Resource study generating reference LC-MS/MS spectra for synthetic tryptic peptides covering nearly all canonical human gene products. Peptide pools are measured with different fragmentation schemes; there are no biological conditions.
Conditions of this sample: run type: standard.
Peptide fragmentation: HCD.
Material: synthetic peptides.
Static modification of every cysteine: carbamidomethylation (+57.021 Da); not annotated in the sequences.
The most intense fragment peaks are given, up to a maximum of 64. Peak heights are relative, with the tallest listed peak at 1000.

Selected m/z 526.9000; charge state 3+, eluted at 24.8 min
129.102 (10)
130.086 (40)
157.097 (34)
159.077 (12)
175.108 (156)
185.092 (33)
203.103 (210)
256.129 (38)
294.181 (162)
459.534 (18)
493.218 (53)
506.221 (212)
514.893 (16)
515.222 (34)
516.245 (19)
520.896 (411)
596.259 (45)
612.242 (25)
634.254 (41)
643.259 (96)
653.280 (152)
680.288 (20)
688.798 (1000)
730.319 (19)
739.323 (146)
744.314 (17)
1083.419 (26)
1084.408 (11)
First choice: TTANCGAHDELDFK, 0.90
Modified residues: only the fixed ones; Molecular formula: C65H99N19O25S; Error: +0.1 ppm; Order not fixed by the main ion series: G6-D12, F13-K14
Marked peaks:
294.181: y2
516.245: y9^2+
596.259: y10^2+
653.280: y11^2+
688.798: y12^2+
459.534: y12^3+
739.323: y13^2+
493.218: y13^3+
203.103: b2
643.259: b12^2+
129.102: y1-H2O
130.086: y1-NH3
680.288: y12-NH3^2+
730.319: y13-H2O^2+
185.092: b2-H2O
256.129: b3-H2O
634.254: b12-H2O^2+
175.108: a2
520.896: p-H2O^3+